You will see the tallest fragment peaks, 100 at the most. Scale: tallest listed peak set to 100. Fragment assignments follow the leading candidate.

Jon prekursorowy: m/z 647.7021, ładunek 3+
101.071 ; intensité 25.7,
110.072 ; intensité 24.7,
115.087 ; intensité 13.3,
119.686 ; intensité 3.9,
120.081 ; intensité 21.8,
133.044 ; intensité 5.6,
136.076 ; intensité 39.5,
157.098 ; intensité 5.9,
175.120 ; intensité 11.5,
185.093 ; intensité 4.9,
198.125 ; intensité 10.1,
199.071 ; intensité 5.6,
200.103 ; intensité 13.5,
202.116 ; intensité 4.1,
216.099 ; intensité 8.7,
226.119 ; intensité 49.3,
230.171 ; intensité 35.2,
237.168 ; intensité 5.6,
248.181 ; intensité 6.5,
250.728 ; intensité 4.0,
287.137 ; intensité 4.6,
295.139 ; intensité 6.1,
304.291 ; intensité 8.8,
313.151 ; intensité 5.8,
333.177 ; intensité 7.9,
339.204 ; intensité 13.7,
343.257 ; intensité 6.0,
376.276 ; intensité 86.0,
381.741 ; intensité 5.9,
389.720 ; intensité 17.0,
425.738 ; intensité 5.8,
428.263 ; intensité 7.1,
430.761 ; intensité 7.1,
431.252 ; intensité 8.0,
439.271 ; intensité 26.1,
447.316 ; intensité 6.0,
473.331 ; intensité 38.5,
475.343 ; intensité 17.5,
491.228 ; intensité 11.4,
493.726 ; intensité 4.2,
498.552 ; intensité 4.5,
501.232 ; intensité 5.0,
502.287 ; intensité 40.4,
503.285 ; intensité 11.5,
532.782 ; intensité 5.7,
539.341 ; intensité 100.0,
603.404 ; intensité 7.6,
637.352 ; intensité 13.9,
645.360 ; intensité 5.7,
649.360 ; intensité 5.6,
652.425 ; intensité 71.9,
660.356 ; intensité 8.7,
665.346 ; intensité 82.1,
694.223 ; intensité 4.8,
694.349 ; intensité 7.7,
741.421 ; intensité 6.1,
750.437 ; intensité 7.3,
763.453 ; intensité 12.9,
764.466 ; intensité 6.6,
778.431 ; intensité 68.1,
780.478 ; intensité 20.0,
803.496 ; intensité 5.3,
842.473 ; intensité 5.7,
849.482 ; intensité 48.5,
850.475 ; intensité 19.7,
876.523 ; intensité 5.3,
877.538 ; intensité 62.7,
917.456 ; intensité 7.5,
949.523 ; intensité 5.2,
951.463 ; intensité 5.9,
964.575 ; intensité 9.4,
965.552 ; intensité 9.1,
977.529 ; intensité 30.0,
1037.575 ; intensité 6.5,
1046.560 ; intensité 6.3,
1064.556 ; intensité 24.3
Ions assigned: 539.341 is y2 | 376.276 is y1 | 665.346 is b4 | 652.425 is y3 | 778.431 is b5 | 877.538 is y5 | 226.119 is int. PQ | 502.287 is b3 | 136.076 is immonium Y | 230.171 is whole tag | 977.529 is b7 | 439.271 is y5++ | 101.071 is immonium Q | 1064.556 is b8 | 780.478 is y4 | 637.352 is a4 | 339.204 is int. PQL | 200.103 is int. AQ | 763.453 is y4-NH3 | 198.125 is int. PQ-CO | 964.575 is y6 | 216.099 is int. QS | 431.252 is b2 | 750.437 is a5 | 430.761 is y5-NH3++ | 1046.560 is b8-H2O | 295.139 is int. QSP-H2O | 157.098 is int. SP-CO | 313.151 is int. QSP | 185.093 is int. SP | 287.137 is int. AQS
Peptide matches:
#1 [TMT6plex]-SNAYLAQSPQLYK[TMT6plex] (prob. 0.99)
Modifications: a TMT 6/10/11-plex tag on the N-terminus and a TMT 6/10/11-plex tag on K13
Monoisotopic mass: 1940.0773 Da
Share of listed intensity explained: 67%
Bond coverage: 10 of 12
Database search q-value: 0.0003
Source protein: Aspartate--tRNA ligase, cytoplasmic (Dars1, P15178)
Neutral mass: 1940.084 Da

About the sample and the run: Material from Rattus norvegicus was analysed. Sample details: material: adenohypophysis; multiplexed conditions: negative control and GnRH (gonadorelin) treated. Protein cleavage by trypsin. MS/MS on Q Exactive HF, fragmentation by HCD.